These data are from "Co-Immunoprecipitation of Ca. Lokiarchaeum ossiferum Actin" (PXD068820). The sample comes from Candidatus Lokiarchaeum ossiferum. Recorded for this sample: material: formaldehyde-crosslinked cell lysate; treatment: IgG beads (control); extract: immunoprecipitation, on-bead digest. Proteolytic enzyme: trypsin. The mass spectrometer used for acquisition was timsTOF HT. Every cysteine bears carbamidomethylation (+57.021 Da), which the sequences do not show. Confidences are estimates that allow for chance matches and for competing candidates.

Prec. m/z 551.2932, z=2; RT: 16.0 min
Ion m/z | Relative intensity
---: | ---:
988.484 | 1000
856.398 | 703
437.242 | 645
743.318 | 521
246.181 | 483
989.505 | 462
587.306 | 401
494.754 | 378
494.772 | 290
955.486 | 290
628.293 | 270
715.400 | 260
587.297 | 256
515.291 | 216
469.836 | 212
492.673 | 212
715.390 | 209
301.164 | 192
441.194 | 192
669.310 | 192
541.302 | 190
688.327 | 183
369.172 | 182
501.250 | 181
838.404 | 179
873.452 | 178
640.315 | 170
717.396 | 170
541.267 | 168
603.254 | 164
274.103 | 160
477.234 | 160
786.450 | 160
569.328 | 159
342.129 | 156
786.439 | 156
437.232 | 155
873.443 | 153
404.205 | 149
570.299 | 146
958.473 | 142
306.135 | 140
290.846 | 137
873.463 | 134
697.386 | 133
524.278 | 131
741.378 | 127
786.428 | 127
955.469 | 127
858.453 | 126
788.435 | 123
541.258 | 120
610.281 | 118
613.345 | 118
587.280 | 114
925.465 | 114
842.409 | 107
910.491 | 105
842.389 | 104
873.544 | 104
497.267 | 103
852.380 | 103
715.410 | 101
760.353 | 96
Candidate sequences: {"LN(deam)SAKPEDVK": "near certain, 99%"}
Modifications: deamidation on N2
Theoretical neutral mass: 1100.5714 Da
Explained intensity: 41%
Backbone bonds with an ion: 8 of 9
Source protein: GTPase (NEF87_004676, A0ABY6I0P9)
Location: 277-286
Species: Candidatus Lokiarchaeum
Residues the ladder does not order: P6-E7
Fragment annotation: 246.181 (y2); 587.306 (y5); 715.400 (y6); 786.439 (y7); 873.463 (y8); 437.242 (y8++); 988.484 (y9); 494.754 (y9++); 515.291 (b5); 741.378 (b7); 856.398 (b8); 955.469 (b9); 697.386 (y6-H2O); 369.172 (b4-H2O); 497.267 (b5-H2O); 838.404 (b8-H2O); 274.103 (int. N(deam)SA); 342.129 (int. PED)